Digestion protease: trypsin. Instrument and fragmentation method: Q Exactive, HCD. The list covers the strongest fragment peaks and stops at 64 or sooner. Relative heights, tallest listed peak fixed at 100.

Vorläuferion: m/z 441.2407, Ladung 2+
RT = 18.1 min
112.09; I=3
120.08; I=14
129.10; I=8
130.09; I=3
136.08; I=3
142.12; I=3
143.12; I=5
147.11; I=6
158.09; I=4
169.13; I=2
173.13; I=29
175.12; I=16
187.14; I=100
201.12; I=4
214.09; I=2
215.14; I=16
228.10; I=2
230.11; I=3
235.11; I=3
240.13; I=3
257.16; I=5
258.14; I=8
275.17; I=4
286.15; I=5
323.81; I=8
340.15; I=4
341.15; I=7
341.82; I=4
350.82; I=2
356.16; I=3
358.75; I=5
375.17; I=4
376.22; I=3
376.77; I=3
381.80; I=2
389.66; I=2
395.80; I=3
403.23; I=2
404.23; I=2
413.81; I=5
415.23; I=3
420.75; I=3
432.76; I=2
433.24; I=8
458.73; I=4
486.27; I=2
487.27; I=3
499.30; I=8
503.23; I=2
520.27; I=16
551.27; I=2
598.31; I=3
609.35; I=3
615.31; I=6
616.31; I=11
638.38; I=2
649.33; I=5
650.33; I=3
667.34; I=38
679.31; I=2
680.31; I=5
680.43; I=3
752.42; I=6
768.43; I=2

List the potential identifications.
TLFSGTQK
Probability correct: 0.99
Other possibilities: -

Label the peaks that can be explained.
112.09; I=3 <?>
120.08; I=14 <imm F>
129.10; I=8 <y1-H2O>
130.09; I=3 <y1-NH3>
136.08; I=3 <?>
142.12; I=3 <?>
143.12; I=5 <?>
147.11; I=6 <y1>
158.09; I=4 <?>
169.13; I=2 <?>
173.13; I=29 <?>
175.12; I=16 <?>
187.14; I=100 <a2>
201.12; I=4 <?>
214.09; I=2 <?>
215.14; I=16 <b2>
228.10; I=2 <?>
230.11; I=3 <internal TQ>
235.11; I=3 <internal FS>
240.13; I=3 <?>
257.16; I=5 <y2-H2O>
258.14; I=8 <y2-NH3>
275.17; I=4 <y2>
286.15; I=5 <?>
323.81; I=8 <?>
340.15; I=4 <?>
341.15; I=7 <?>
341.82; I=4 <?>
350.82; I=2 <?>
356.16; I=3 <?>
358.75; I=5 <?>
375.17; I=4 <?>
376.22; I=3 <y3>
376.77; I=3 <?>
381.80; I=2 <?>
389.66; I=2 <?>
395.80; I=3 <?>
403.23; I=2 <?>
404.23; I=2 <?>
413.81; I=5 <?>
415.23; I=3 <y4-H2O>
420.75; I=3 <?>
432.76; I=2 <?>
433.24; I=8 <y4>
458.73; I=4 <?>
486.27; I=2 <?>
487.27; I=3 <?>
499.30; I=8 <?>
503.23; I=2 <?>
520.27; I=16 <y5>
551.27; I=2 <?>
598.31; I=3 <?>
609.35; I=3 <?>
615.31; I=6 <?>
616.31; I=11 <?>
638.38; I=2 <?>
649.33; I=5 <y6-H2O>
650.33; I=3 <?>
667.34; I=38 <y6>
679.31; I=2 <?>
680.31; I=5 <?>
680.43; I=3 <?>
752.42; I=6 <?>
768.43; I=2 <?>